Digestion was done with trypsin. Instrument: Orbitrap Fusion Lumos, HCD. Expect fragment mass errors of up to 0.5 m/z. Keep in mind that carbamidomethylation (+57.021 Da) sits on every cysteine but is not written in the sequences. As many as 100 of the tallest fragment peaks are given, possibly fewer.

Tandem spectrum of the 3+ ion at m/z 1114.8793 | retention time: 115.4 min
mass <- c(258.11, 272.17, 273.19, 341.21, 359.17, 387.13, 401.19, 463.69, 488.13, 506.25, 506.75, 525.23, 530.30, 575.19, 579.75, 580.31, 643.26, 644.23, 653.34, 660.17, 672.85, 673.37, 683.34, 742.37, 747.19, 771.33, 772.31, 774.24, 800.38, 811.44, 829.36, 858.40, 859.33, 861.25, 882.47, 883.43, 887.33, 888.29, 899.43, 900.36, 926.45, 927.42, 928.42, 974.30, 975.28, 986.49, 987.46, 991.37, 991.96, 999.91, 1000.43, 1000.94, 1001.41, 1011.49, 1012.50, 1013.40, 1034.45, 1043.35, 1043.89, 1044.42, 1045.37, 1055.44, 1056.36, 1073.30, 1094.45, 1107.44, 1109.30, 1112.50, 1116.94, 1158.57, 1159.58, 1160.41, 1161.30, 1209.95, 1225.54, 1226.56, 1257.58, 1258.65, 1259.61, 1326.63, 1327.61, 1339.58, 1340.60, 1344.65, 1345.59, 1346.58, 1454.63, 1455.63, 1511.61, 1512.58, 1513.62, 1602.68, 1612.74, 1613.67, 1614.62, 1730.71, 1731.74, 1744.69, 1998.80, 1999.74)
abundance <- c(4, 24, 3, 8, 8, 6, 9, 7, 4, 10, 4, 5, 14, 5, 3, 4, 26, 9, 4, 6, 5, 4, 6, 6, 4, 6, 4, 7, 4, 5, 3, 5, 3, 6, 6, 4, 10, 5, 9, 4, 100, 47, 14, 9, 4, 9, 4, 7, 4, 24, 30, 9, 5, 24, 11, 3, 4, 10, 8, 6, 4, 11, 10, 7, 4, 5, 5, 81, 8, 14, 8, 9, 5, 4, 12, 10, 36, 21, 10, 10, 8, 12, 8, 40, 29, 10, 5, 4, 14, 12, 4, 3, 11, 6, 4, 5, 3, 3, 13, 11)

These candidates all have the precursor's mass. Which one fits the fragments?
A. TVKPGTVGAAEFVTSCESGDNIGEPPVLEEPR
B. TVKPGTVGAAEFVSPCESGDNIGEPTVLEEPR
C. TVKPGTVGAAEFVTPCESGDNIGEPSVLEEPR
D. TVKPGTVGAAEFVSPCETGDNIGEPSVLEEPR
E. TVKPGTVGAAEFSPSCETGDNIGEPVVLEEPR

(D)
Matches (b and y ions) = 14 for A, 21 for B, 26 for C, 29 for D and 13 for E.

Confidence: 0.99
Fragment annotation:
926.45 y8
1112.50 y10
927.42 y8 isotope
1344.65 b14
1257.58 b13 or b25(2+)
1000.43 y18(2+)
1345.59 b14 isotope
643.26 y5
272.17 y2
1011.49 b11
1511.61 y14
1158.57 b12
530.30 y4
1998.80 y18
1225.54 y11
1512.58 y14 isotope
1339.58 y12
1012.50 b11 isotope
1055.44 y9
1999.74 y18 isotope
1612.74 y15
1043.35 y19(2+)
1326.63 b14-H2O
506.25 b11(2+)
1226.56 y11 isotope
1056.36 y9 isotope
644.23 y5 isotope
401.19 y3
1340.60 y12 isotope
1159.58 b12 isotope
463.69 y8(2+)
882.47 b10
1613.67 y15 isotope
683.34 b7
742.37 y6
1730.71 b17
811.44 b9
1454.63 y13
672.85 b14(2+)
1455.63 y13 isotope
1034.45 y19-H2O(2+)
1094.45 y10-H2O
883.43 b10 isotope
1731.74 b17 isotope
579.75 b12(2+)
829.36 y7